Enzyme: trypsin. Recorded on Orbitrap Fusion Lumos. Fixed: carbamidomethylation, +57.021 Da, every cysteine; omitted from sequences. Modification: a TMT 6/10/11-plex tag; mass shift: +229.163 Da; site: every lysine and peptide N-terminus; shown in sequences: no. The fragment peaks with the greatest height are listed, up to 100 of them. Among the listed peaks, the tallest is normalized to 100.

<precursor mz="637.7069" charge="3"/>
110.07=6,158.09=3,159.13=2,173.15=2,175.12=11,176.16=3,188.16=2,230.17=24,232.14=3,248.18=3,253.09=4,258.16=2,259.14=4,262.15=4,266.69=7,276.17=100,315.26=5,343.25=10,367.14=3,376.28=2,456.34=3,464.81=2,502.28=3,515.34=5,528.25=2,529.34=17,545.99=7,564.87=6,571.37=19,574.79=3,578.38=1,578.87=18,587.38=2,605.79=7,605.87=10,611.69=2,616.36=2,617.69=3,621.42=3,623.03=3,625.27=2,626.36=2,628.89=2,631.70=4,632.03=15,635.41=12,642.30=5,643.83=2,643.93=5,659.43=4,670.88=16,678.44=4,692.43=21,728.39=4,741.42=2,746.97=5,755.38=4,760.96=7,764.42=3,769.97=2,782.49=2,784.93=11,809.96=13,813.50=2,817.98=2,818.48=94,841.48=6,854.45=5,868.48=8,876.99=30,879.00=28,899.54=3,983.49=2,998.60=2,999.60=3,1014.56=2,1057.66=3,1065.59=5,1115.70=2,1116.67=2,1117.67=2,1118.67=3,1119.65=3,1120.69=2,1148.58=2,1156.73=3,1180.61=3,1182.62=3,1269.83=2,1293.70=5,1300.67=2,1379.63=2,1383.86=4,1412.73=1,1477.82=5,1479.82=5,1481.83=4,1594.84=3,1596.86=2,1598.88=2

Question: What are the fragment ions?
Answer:
110.07 H immonium
158.09 y1-NH3
175.12 y1
230.17 whole tag
253.09 HD internal
258.16 y2-H2O
259.14 y2-NH3
276.17 y2
315.26 a1
343.25 b1
367.14 NHD internal
456.34 b2
464.81 b4^2
528.25 y4
529.34 b5^2
571.37 b3
578.87 b6^2
625.27 y5-NH3
631.70 precursor-H2O^3
632.03 precursor-NH3^3
635.41 b7^2
642.30 y5
670.88 y9^2
692.43 b8^2
728.39 y10^2
755.38 y6
760.96 b9^2
784.93 y11^2
809.96 b10-NH3^2
818.48 b10^2
854.45 y7
983.49 y8
1057.66 b5
1156.73 b6
1269.83 b7
1383.86 b8

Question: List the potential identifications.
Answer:
1. LIDKEVINHDTR [99%]